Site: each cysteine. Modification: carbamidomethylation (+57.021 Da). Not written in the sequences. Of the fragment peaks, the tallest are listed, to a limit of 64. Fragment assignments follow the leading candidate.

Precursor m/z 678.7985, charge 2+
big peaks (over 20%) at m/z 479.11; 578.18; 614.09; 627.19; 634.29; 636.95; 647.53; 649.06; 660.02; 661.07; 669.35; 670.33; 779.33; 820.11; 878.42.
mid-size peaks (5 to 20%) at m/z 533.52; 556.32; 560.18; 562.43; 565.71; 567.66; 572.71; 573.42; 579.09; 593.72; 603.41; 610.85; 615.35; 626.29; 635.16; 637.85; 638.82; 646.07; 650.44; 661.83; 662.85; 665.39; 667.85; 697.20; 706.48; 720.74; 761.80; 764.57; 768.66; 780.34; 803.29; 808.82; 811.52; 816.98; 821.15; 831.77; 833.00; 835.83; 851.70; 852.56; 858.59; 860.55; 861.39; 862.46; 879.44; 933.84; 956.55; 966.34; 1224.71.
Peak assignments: none
Match: no reliable match
Observed mass: 1355.582 Da

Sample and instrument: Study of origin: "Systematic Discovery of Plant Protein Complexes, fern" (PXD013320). Organism: Ceratopteris richardii. Conditions of this sample: run type: fraction series; material: frond extract; extract: native extract, size exclusion chromatography. Proteins were digested with trypsin. The measurements were made on Orbitrap Fusion. The fragment scans are low resolution (about ±0.5 m/z).